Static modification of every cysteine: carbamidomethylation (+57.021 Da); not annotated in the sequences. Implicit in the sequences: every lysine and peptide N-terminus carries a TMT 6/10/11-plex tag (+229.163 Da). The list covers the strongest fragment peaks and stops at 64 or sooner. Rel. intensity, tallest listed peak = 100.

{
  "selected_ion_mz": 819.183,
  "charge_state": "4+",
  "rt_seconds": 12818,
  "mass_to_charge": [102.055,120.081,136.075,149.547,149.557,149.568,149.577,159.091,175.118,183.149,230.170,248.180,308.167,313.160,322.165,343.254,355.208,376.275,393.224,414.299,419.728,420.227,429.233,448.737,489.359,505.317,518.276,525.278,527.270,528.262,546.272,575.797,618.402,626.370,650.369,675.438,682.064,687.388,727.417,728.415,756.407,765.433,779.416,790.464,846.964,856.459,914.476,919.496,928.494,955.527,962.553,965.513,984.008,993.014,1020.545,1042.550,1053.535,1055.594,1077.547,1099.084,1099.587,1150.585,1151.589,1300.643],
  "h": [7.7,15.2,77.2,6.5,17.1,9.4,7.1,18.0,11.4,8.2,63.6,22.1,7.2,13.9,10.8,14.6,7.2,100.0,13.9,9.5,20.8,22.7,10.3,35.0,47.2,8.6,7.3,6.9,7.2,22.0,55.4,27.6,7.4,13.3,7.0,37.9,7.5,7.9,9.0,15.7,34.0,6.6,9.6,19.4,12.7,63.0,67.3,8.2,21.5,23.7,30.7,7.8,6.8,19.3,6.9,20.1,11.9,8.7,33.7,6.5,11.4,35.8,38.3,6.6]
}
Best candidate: DGGSPITGYLVEYKEEGTEDWIK (99%)
Modified residues: only the fixed ones
Elemental formula: C140[13C]12H232N29[15N]3O47
Calculated mass: 3272.7061 Da
Explained intensity: 54%
Measured neutral mass: 3272.703 Da
Order not shown by the fragments: D1-S4, P5-I6, T7-G8, K14-G17, T18-E19
Fragment assignments: 102.055: Imm-E | 136.075: Imm-Y | 159.091: Imm-W | 230.170: intact tag | 376.275: y1 | 489.359: y2 | 518.276: a4 | 528.262: b4-H2O | 546.272: b4 | 650.369: int EYK | 675.438: y3 | 728.415: a6 | 756.407: b6 | 779.416: int EYKE | 790.464: y4 | 846.964: y10 2+ | 914.476: b8 | 928.494: y11 2+ | 984.008: y12-H2O 2+ | 993.014: y12 2+ | 1020.545: y6 | 1042.550: y13 2+ | 1077.547: b9

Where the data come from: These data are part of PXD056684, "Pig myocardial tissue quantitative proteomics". Sampled organism(s): Sus scrofa domesticus. Conditions of this sample: strain: Large White; material: myocardial tissue. Cleaved with trypsin. MS/MS on Orbitrap Fusion, fragmentation by HCD.